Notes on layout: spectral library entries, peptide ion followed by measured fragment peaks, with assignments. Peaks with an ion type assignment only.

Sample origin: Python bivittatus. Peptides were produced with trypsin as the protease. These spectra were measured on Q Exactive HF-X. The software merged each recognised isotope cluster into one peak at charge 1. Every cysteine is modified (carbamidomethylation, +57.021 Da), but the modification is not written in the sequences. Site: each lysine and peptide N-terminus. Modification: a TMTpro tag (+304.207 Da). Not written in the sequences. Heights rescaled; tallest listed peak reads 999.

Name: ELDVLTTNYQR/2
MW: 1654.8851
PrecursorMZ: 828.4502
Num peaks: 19
136.076 43 immonium Y
175.119 116 y1
286.151 24 y2-NH3
305.214 62 whole tag
406.262 28 a1
434.257 84 b1
547.340 24 b2
662.368 134 b3
681.331 23 y5
761.436 83 b4
782.373 27 y6
874.521 66 b5
895.462 47 y7
957.556 28 b6-H2O
994.532 260 y8
1058.604 20 b7-H2O
1109.558 55 y9
1222.642 100 y10
1655.891 999 precursor
Match confidence: 99%

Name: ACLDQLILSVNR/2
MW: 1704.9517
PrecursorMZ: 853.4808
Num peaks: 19
175.119 107 y1
272.135 40 y2-NH3
348.257 42 a1
376.251 99 b1
475.262 40 y4
536.282 44 b2
588.347 46 y5
701.430 40 y6
764.393 138 b4
844.473 43 precursor-H2O^2+
892.451 135 b5
925.548 41 y8-NH3
942.573 336 y8
1005.535 147 b6
1057.600 79 y9
1118.621 49 b7
1170.685 41 y10
1330.716 94 y11
1705.956 999 precursor
Match confidence: 99%

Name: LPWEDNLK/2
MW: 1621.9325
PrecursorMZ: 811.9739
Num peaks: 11
305.214 541 whole tag
390.303 473 a1
418.299 999 b1
451.320 545 y1
564.404 101 y2
678.447 206 y3
793.474 117 y4
922.518 103 y5
945.499 79 b5
1108.589 82 y6
1205.648 575 y7
Match confidence: 99%

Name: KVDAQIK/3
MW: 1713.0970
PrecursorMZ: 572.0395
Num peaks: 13
305.214 450 whole tag
451.320 999 y1
564.404 440 y2
692.462 146 y3
737.516 278 b1
763.501 611 y4
836.585 155 b2
878.527 288 y5
951.611 984 b3
977.595 216 y6
1022.648 194 b4
1150.706 760 b5
1263.790 204 b6
Match confidence: 99%

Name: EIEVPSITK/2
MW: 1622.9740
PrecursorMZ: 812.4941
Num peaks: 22
305.214 176 whole tag
406.262 44 a1
434.257 357 b1
451.320 332 y1
519.347 42 a2
547.341 184 b2
552.368 252 y2
648.388 84 a3
665.452 78 y3
676.384 788 b3
747.457 136 a4
752.484 64 y4
775.452 666 b4
831.528 40 y5-H2O
849.537 999 y5
948.605 143 y6
959.537 56 b6
1054.611 36 b7-H2O
1072.622 56 b7
1077.646 76 y7
1190.731 70 y8
1623.983 984 precursor
Match confidence: 99%